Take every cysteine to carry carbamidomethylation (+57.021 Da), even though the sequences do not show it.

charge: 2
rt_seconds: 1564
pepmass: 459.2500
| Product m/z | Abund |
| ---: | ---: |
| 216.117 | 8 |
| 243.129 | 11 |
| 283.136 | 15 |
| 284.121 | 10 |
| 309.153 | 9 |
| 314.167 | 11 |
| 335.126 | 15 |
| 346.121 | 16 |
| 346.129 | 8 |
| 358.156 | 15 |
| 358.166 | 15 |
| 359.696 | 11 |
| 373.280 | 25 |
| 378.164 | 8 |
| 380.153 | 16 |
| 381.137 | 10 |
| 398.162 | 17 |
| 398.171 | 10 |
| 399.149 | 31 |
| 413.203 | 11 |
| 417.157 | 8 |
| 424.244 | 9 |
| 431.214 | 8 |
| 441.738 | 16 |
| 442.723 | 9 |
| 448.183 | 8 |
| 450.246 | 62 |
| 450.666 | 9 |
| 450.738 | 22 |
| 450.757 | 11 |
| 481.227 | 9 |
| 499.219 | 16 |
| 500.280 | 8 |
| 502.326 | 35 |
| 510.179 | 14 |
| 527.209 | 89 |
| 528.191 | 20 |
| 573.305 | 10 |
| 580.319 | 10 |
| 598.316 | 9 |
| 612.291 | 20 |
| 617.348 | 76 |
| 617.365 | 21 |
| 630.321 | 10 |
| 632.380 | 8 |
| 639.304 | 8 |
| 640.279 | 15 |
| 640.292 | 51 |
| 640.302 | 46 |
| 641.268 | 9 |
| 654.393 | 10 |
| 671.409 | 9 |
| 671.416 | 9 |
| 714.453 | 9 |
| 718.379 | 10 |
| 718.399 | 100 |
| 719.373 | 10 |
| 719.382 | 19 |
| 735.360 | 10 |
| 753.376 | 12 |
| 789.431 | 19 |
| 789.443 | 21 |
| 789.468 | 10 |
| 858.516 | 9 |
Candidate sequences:
- QATDEILK - 99%
Formula: C39H68N10O15
Theoretical neutral mass: 916.4866 Da
Mass error: -1.2 ppm
Share of listed intensity explained: 52%
Protein match: threonine--tRNA ligase (NEF87_001418, A0ABY6HNP2)
Taxon: Candidatus Lokiarchaeum
Stretches of unproven order: I6-K8
Marked peaks:
  373.280 y3 +ILK
  502.326 y4 +E
  617.348 y5 +D
  718.399 y6 +T
  359.696 y6++
  789.431 y7 +A
  283.136 b3-H2O
  284.121 b3-NH3
  398.171 b4-H2O
  399.149 b4-NH3
  527.209 b5-H2O
  528.191 b5-NH3
  640.292 b6-H2O
  641.268 b6-NH3
  753.376 b7-H2O
  450.246 prec-H2O++
  450.738 prec-NH3++
  346.121 int TDE

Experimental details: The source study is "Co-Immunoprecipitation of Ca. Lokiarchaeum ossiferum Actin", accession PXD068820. Sample origin: Candidatus Lokiarchaeum ossiferum. Experimental condition: material: formaldehyde-crosslinked cell lysate; treatment: anti-Lokiactin antibody pull-down; extract: immunoprecipitation, on-bead digest. Enzymatic digestion was performed using trypsin. Note that the instrument was timsTOF HT.